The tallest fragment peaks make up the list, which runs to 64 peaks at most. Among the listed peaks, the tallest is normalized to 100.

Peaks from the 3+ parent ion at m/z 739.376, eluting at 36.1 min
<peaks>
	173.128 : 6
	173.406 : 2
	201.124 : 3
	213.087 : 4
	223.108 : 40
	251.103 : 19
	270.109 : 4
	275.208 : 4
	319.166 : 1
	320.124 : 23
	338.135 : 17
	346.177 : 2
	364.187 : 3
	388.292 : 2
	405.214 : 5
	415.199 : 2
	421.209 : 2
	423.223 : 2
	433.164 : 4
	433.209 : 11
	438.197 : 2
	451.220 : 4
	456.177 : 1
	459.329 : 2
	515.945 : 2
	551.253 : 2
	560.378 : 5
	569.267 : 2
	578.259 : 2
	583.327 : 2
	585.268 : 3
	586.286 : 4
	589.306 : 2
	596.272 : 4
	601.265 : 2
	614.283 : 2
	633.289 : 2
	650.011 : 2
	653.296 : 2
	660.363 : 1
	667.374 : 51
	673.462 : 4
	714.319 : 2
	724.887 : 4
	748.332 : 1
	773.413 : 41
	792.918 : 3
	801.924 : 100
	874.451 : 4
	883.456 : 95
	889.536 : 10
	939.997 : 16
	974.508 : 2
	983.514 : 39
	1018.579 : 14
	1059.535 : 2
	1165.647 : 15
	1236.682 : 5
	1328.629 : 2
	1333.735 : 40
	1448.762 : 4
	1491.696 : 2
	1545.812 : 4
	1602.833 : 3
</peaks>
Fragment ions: 275.208 -> y2 +KK | 388.292 -> y3 +L | 459.329 -> y4 +A | 560.378 -> y5 +T | 673.462 -> y6 +I | 889.536 -> y8 +SE | 1018.579 -> y9 +Q[Deamidated] | 1165.647 -> y10 +F | 583.327 -> y10²⁺ | 1236.682 -> y11 +A | 1333.735 -> y12 +P | 667.374 -> y12²⁺ | 1448.762 -> y13 +D | 724.887 -> y13²⁺ | 1545.812 -> y14 +P | 773.413 -> y14²⁺ | 1602.833 -> y15 +G | 801.924 -> y15²⁺ | 883.456 -> y16²⁺ +Y | 939.997 -> y17²⁺ +L | 983.514 -> y18²⁺ +S | 251.103 -> b2 +SY | 338.135 -> b3 +S | 451.220 -> b4 +L | 614.283 -> b5 +Y | 792.918 -> y15-H2O²⁺ | 874.451 -> y16-H2O²⁺ | 974.508 -> y18-H2O²⁺ | 320.124 -> b3-H2O | 433.209 -> b4-H2O | 596.272 -> b5-H2O | 653.296 -> b6-H2O | 223.108 -> a2 | 423.223 -> a4 | 586.286 -> a5 | 173.128 -> int(SL-CO) | 201.124 -> int(SL) | 213.087 -> int(PD) | 270.109 -> int(GPD) | 346.177 -> int(YSL-H2O) | 364.187 -> int(YSL) | 421.209 -> int(SLYG)
Shortlist: {"SYSLYGPDPAFQ[Deamidated]SEITALKK": "very strong, 99%"}
PTMs: deamidation on Q12; Molecular formula: C102H154N22O33; Theoretical neutral mass: 2215.1049 Da; Explained intensity: 93%; Protein: ATP-dependent zinc metalloprotease FtsH (ftsH1, A0A0D8FZ00); Protein's organism: Ferrimicrobium acidiphilum; Order not fixed by the main ion series: S1-Y2, S13-E14

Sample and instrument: Sample: Ferrimicrobium acidiphilum DSM 19497. Experimental condition: strain: DSM 19497; material: cells. The digest was prepared with trypsin. Precursors were fragmented using HCD; instrument: Orbitrap Fusion.